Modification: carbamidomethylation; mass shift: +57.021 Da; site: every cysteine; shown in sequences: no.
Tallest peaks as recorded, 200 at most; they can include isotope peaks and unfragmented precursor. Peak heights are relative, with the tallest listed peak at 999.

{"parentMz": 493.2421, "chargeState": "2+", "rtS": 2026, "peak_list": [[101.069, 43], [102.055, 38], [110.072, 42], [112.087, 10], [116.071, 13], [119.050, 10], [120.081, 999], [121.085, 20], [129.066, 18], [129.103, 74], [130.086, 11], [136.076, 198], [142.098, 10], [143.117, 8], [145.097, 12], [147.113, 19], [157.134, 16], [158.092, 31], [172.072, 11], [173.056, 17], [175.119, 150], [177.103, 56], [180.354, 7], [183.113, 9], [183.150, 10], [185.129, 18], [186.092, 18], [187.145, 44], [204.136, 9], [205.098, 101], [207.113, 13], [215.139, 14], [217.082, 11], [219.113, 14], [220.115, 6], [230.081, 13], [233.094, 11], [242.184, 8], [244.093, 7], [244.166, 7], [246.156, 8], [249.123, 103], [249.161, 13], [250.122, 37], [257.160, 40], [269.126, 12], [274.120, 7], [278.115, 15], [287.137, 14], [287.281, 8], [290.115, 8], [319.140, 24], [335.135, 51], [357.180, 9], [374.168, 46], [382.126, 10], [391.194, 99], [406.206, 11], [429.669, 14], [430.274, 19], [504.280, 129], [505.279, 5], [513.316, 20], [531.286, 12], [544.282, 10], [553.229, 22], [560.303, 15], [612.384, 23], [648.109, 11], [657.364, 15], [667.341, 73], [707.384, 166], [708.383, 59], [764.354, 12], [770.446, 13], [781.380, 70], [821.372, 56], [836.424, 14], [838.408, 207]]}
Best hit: FGNYLSER
Estimated confidence: 99%
Could also be: none found
Calculated monoisotopic mass: 984.4665 Da
Precursor error: +3.2 ppm
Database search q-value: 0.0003
Protein match: DHH super (TPE_0165, S6A2I0)
Observed mass: 984.470 Da
Peaks accounted for:
ion	m/z
y1 +R	175.119
y3 +SE	391.194
y4 +L	504.280
y5 +Y	667.341
y6 +N	781.380
y7 +G	838.408
b2 +FG	205.098
b3 +N	319.140
y1-NH3	158.092
y2-NH3	287.137
y3-NH3	374.168
y6-NH3	764.354
y7-NH3	821.372
a2	177.103
internal-GN	172.072
internal-SE	217.082
internal-NY	278.115
internal-GNY	335.135
imm E	102.055
imm R-NH3	112.087
imm F	120.081
imm Y	136.076
imm F+i	121.085
y4+i	505.279

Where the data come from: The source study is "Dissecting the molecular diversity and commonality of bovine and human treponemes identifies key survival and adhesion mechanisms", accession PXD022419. Conditions of this sample: organism: Treponema pedis; material: cell pellet. Enzyme: trypsin. Recorded on Q Exactive.